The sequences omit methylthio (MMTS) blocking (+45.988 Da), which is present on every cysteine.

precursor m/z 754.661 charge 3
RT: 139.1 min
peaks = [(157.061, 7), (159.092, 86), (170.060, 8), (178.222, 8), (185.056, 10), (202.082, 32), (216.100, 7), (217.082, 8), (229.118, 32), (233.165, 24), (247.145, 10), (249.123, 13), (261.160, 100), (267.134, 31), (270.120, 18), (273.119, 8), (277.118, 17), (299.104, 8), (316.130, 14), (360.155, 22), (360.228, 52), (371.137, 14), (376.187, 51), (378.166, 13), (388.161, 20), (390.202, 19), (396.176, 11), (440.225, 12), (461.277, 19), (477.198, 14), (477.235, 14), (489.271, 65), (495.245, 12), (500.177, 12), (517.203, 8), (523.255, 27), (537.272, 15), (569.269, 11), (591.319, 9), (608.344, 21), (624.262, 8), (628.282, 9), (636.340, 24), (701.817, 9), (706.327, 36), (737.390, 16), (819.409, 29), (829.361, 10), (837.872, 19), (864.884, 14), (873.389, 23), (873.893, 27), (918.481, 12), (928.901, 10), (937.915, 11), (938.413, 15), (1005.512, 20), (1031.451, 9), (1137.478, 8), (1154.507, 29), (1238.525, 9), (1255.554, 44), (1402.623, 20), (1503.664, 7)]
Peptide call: SNWEAGNTFTCSVLHEGLHN
Assignment confidence: 99%
Could also be: nothing close
PTMs: only the fixed ones
Molecular formula: C96H140N28O32S2
Bonds covered: 15 of 19
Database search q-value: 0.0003
Measured neutral mass: 2260.961 Da
Specificity: one end was not made by the enzyme
Explained peaks: 159.092 = immonium W, 185.056 = b2-NH3, 202.082 = b2, 216.100 = internal NT, 249.123 = internal TF, 270.120 = y2, 273.119 = internal GNT, 316.130 = internal WE, 371.137 = b3-NH3, 388.161 = b3, 440.225 = y4, 500.177 = b4-NH3, 517.203 = b4, 569.269 = y5, 628.282 = y11^2+, 701.817 = y12^2+, 706.327 = y6, 819.409 = y7, 829.361 = y15-NH3^2+, 837.872 = y15^2+, 864.884 = y16-NH3^2+, 873.389 = y16^2+, 873.893 = y16^2+ M+1, 918.481 = y8, 928.901 = y17-H2O^2+, 937.915 = y17^2+, 938.413 = y17^2+ M+1, 1005.512 = y9, 1137.478 = y10-NH3, 1154.507 = y10, 1238.525 = y11-NH3, 1255.554 = y11, 1402.623 = y12, 1503.664 = y13

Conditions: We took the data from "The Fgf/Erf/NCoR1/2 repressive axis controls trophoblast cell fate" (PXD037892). Origin (species): Mus musculus. The sample: strain: TSGFP trophoblast stem cell line; material: trophoblast stem cells; genotype: Tbl1x-3xFlag overexpression; treatment: PD0325901; dose: 3 µM; extract: anti-FLAG co-immunoprecipitation of nuclear extract, on-bead digest; method: Orbitrap Fusion Lumos. The proteins were cleaved with trypsin. Fragmentation was done with HCD.